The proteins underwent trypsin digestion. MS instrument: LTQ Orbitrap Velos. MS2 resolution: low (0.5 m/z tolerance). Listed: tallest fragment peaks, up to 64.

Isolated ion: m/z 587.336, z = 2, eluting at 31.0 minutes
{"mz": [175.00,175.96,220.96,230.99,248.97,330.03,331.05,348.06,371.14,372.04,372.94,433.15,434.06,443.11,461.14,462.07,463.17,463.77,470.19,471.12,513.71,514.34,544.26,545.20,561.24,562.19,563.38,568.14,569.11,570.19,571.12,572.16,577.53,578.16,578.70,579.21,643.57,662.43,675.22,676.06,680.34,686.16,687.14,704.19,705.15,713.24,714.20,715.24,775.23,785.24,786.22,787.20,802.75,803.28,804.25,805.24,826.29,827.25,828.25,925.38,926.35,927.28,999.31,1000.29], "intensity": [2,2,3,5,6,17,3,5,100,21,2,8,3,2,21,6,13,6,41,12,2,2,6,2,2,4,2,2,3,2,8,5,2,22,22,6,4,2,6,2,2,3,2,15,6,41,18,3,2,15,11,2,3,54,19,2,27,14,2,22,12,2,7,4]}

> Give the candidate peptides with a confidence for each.
M[+15.9949]AKLETLPVR (85%)

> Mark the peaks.
y1 at 175.00, y3 at 371.14, b7 at 803.28, b9 at 999.31, b3-NH3 at 330.03, b4-NH3 at 443.11, b5-H2O at 571.12, b7-H2O at 785.24, p-H2O++ at 578.16, y3 13C at 372.04, b7 13C at 804.25, b9 13C at 1000.29